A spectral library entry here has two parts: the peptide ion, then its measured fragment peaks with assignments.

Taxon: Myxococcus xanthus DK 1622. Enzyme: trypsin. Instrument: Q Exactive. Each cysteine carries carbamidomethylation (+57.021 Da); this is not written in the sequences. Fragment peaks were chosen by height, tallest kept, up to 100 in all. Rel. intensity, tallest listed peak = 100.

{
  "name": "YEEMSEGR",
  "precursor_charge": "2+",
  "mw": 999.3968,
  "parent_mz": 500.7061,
  "ions": [[70.066, 58], [72.082, 19], [74.061, 2], [84.045, 11, "imm E-H2O"], [84.082, 13], [86.097, 38], [91.055, 2], [101.072, 14], [102.056, 10, "imm E"], [104.053, 4, "imm M"], [110.072, 39], [112.087, 5, "imm R-NH3"], [115.087, 5], [116.071, 3], [129.066, 3], [129.103, 13], [130.086, 5], [136.076, 100, "imm Y"], [141.102, 26], [143.118, 5], [146.093, 2], [147.113, 8], [155.082, 2], [157.134, 5], [158.093, 7, "y1-NH3+"], [166.061, 5], [167.081, 2], [169.097, 24], [171.113, 3], [175.119, 38, "y1+"], [181.109, 10], [185.092, 3], [185.129, 4], [185.165, 18], [192.077, 4], [198.087, 3], [199.108, 5], [202.087, 7], [209.103, 20], [213.087, 3], [213.160, 5], [215.114, 5, "y2-NH3+"], [217.081, 2], [226.120, 2], [232.141, 17, "y2+"], [239.114, 2], [240.097, 4], [240.135, 15], [265.118, 46, "a2+"], [270.145, 2], [272.172, 18], [286.151, 4], [293.113, 20, "b2+"], [303.178, 2], [304.162, 4], [312.172, 2], [328.152, 2], [344.192, 3], [349.172, 5], [361.184, 5, "y3+"], [385.187, 5], [402.248, 5], [422.158, 4, "b3+"], [432.220, 4], [439.241, 2], [441.247, 2], [448.215, 14, "y4+"], [455.751, 2], [456.244, 2], [457.252, 5], [464.756, 8], [467.225, 2], [473.282, 4], [483.271, 12], [484.252, 9], [506.289, 4], [530.258, 8], [531.260, 11], [560.279, 4], [579.255, 15, "y5+"], [585.320, 4], [587.328, 3], [588.323, 4], [659.320, 5], [688.374, 4], [689.375, 12], [690.286, 5, "y6-H2O+"], [708.299, 39, "y6+"], [757.380, 5], [759.409, 6], [760.412, 12], [769.360, 2], [770.349, 3], [786.380, 4], [787.377, 13], [818.361, 3], [819.329, 3, "y7-H2O+"], [830.443, 4], [831.449, 17], [837.342, 12, "y7+"]]
}
Reliability: near certain

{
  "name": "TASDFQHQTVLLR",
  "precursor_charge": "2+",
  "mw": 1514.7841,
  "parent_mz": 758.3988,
  "ions": [[110.072, 34, "imm H"], [115.087, 86], [116.071, 6], [120.081, 20, "imm F"], [129.103, 44], [136.076, 31], [145.097, 43, "a2+"], [147.113, 8], [158.093, 8, "y1-NH3+"], [159.092, 20], [169.097, 11], [173.092, 43, "b2+"], [175.119, 86, "y1+"], [185.093, 10], [226.117, 6], [230.113, 7, "int(QT)"], [242.150, 10], [244.164, 12], [246.158, 6], [249.159, 33], [263.105, 6], [271.179, 6, "y2-NH3+"], [277.156, 7], [283.177, 7], [288.204, 12, "y2+"], [298.212, 8], [375.150, 11, "b4+"], [401.287, 23, "y3+"], [416.248, 10], [433.764, 21, "y7++"], [456.169, 8], [571.326, 22, "y9++"], [594.323, 7], [596.338, 21], [601.402, 30, "y5+"], [603.333, 9], [672.355, 33, "y11++"], [707.876, 7, "y12++"], [729.461, 56, "y6+"], [736.379, 7], [740.407, 10], [748.859, 7], [749.402, 22, "precursor-H2O++"], [749.891, 28, "precursor-NH3++"], [764.434, 7], [787.334, 8, "b7+"], [866.518, 100, "y7+"], [931.497, 10], [977.539, 10], [994.576, 29, "y8+"], [1101.586, 7], [1141.642, 12, "y9+"], [1343.689, 10]]
}
Reliability: near certain

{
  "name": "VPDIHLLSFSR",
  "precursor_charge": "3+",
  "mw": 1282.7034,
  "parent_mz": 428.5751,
  "ions": [[101.071, 2], [103.055, 2], [104.053, 3], [110.072, 57, "imm H"], [112.087, 6, "imm R-NH3"], [115.087, 2], [116.071, 4], [120.081, 100, "imm F"], [127.050, 5], [129.102, 23], [141.102, 2], [147.113, 5], [155.081, 2], [158.092, 7, "y1-NH3+"], [166.061, 8], [167.055, 3], [169.134, 7, "a2+"], [173.056, 4], [173.092, 13], [173.128, 7, "int(LS-CO)"], [175.119, 41, "y1+"], [183.113, 6, "int(LS-H2O)"], [183.149, 8], [185.092, 9, "int(PD-CO)"], [190.097, 4], [197.128, 4, "b2+"], [199.181, 5, "int(LL-CO)"], [201.087, 16], [201.123, 22, "int(LS)"], [207.112, 2, "int(SF-CO)"], [213.087, 43, "int(PD)"], [214.191, 4], [218.121, 6], [219.149, 4], [223.156, 12, "int(IH-CO)"], [227.175, 4, "int(LL)"], [229.118, 7, "int(DI)"], [232.118, 5], [234.123, 6], [235.107, 11, "int(SF)"], [242.186, 6], [245.125, 9, "y2-NH3+"], [251.150, 30, "int(IH)"], [257.160, 5], [262.151, 7, "y2+"], [272.124, 4], [274.187, 26], [285.167, 4], [288.661, 9], [296.197, 4], [298.175, 3], [326.170, 13, "int(PDI)"], [331.203, 4], [343.237, 3], [344.145, 5], [348.166, 4], [359.028, 23], [364.234, 7, "int(IHL)"], [366.178, 13, "int(DIH)"], [392.191, 4, "y3-NH3+"], [394.171, 8], [395.553, 9, "y10+++"], [401.287, 7], [409.219, 10, "y3+"], [414.308, 6], [421.256, 32], [424.291, 4], [425.289, 2], [430.243, 36, "y7++"], [435.235, 14], [442.302, 23], [463.229, 32, "int(PDIH)"], [478.240, 2, "y4-H2O+"], [479.259, 5, "int(DIHL)"], [486.784, 12, "y8++"], [496.251, 61, "y4+"], [507.255, 2], [514.371, 7], [544.298, 17, "y9++"], [548.319, 10], [562.297, 4, "b5+"], [568.323, 15], [569.328, 16], [576.313, 15, "int(PDIHL)"], [583.816, 2, "y10-H2O++"], [591.323, 2, "y5-H2O+"], [592.824, 20, "y10++"], [609.336, 67, "y5+"], [629.397, 15], [684.352, 4], [689.391, 4], [713.416, 5], [714.421, 7], [722.421, 62, "y6+"], [740.371, 11], [741.374, 17], [744.424, 15], [859.477, 28, "y7+"], [972.566, 4, "y8+"], [1087.586, 5, "y9+"]]
}
Reliability: near certain

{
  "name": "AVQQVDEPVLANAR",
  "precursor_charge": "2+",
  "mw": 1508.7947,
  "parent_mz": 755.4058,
  "ions": [[117.103, 6], [120.081, 9], [129.103, 10], [136.076, 7], [143.118, 39, "a2+"], [146.092, 8], [167.107, 17], [171.113, 28, "b2+"], [171.149, 6], [173.813, 5], [175.119, 20, "y1+"], [183.150, 5], [204.135, 6], [211.107, 6], [223.155, 9], [228.134, 9, "int(VQ)"], [239.115, 9], [240.098, 19], [245.075, 5, "int(DE)"], [246.157, 5, "y2+"], [256.154, 33], [257.125, 41, "int(QQ)"], [299.172, 43, "b3+"], [316.197, 9], [356.194, 6, "int(VQQ)"], [360.195, 8, "y3+"], [427.230, 6, "b4+"], [431.235, 9, "y4+"], [454.194, 8], [462.777, 22], [520.297, 7], [526.298, 7, "b5+"], [544.317, 16, "y5+"], [609.319, 7], [619.358, 7], [626.361, 6, "y6-NH3+"], [641.305, 8], [661.347, 27, "y12-H2O++"], [727.414, 35], [740.440, 89, "y7+"], [869.488, 36, "y8+"], [984.508, 100, "y9+"], [1083.581, 57, "y10+"], [1084.562, 11], [1211.623, 44, "y11+"], [1281.589, 26]]
}
Reliability: near certain